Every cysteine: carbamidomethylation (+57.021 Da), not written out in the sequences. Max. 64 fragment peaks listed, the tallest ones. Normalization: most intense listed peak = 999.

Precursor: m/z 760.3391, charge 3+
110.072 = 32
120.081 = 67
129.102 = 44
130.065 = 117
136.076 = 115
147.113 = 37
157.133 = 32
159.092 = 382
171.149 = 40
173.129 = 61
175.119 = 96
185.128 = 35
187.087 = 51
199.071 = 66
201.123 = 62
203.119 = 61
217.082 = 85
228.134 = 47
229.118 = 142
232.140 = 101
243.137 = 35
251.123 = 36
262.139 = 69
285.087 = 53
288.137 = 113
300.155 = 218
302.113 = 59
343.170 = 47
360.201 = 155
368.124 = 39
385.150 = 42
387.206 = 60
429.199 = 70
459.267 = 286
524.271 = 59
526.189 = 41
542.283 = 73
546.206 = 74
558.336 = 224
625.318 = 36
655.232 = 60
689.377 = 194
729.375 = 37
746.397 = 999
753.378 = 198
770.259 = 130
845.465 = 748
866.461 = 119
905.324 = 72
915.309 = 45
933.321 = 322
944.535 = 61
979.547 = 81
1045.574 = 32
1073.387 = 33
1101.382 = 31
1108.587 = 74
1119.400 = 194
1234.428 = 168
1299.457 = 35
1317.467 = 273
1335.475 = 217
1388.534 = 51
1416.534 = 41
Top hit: GSEDHEDYWDTVVGMVVQGR, probability 0.99
Modifications: none | Calculated mass: 2277.9961 Da | Intensity explained: 74% | Cleavages seen: 15 of 19 | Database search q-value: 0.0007 | Precursor neutral mass: 2277.995 Da | Residues whose order the peaks leave open: G1-H5
Labelled peaks:
175.119: y1 +R
232.140: y2 +G
360.201: y3 +Q
459.267: y4 +V
558.336: y5 +V
689.377: y6 +M
746.397: y7 +G
845.465: y8 +V
944.535: y9 +V
1045.574: y10 +T
526.189: b5
655.232: b6 +E
770.259: b7 +D
933.321: b8 +Y
1119.400: b9 +W
1234.428: b10 +D
1335.475: b11 +T
343.170: y3-NH3
729.375: y7-NH3
915.309: b8-H2O
1101.382: b9-H2O
1317.467: b11-H2O
1416.534: b12-H2O
905.324: a8
173.129: internal TV-CO
199.071: internal SE-H2O
201.123: internal TV
217.082: internal SE
228.134: internal VQ
288.137: internal VGM
302.113: internal WD
387.206: internal VVGM
110.072: immonium H
136.076: immonium Y
159.092: immonium W

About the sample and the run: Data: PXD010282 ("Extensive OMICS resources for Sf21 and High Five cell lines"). The study covers Spodoptera frugiperda and Trichoplusia ni. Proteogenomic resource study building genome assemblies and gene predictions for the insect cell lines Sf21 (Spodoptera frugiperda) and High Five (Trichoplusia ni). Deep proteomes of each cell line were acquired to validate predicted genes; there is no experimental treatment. Experimental condition: strain: Sf21; material: cells; extract: tryptic peptides, high pH reversed-phase prefractionated; method: MaxQuant Andromeda peak list, HCD FTMS. Protein cleavage by trypsin. Fragment m/z values are singly charged equivalents where a charge could be assigned, and as recorded otherwise.